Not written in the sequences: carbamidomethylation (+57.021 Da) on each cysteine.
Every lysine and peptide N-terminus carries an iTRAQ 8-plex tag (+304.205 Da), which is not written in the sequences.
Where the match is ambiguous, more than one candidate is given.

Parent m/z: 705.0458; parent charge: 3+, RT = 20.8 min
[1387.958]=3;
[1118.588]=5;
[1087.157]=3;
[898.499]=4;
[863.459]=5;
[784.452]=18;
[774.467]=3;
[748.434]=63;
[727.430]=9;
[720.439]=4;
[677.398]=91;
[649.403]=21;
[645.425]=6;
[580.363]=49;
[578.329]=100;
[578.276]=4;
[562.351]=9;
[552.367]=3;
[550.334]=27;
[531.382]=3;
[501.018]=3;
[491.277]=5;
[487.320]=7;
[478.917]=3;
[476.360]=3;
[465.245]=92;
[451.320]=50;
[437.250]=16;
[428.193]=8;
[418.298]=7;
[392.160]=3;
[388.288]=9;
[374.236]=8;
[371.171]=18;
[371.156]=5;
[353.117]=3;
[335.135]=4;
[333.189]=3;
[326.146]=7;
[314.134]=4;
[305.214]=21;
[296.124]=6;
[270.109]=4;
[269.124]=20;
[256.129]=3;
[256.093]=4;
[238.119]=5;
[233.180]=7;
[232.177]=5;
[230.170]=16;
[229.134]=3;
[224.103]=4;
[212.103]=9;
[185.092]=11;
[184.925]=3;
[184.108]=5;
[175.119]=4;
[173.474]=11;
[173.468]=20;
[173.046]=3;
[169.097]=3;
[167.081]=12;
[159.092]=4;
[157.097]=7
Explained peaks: 451.320 y1 +K, 580.363 y2 +E, 727.430 y3 +F, 784.452 y4 +G, 898.499 y5 +N, 465.245 b1 +C, 578.329 b2 +L, 677.398 b3 +V, 748.434 b4 +A, 1118.588 b8, 562.351 y2-18, 437.250 a1, 550.334 a2, 649.403 a3, 720.439 a4, 157.097 internal-PS-28, 167.081 internal-PS-18, 169.097 internal-AP, 184.108 internal-PN-28, 185.092 internal-PS, 212.103 internal-PN, 238.119 internal-APS-18, 256.129 internal-APS, 269.124 internal-GPN, 296.124 internal-PSE-18, 314.134 internal-PSE, 326.146 internal-GPNG, 371.156 internal-PSEG, 305.214 intact tag
Proposed peptide: CLVAPSEGPNGFEK
Confidence: very strong
Also possible: none close
Molecular formula: C79[13C]14H149N23[15N]2O28S
Bond coverage: 10 of 13
Protein: Proteasome chaperone 1 (PBA1, Q05778)
Protein positions: 216-229
Species: Saccharomyces cerevisiae
Neutral mass: 2112.116 Da
Order taken from the database: P5-G8

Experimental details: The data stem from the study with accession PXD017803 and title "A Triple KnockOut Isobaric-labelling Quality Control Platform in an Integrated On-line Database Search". Origin (species): Saccharomyces cerevisiae. The sample was digested using trypsin. Frag. method: HCD.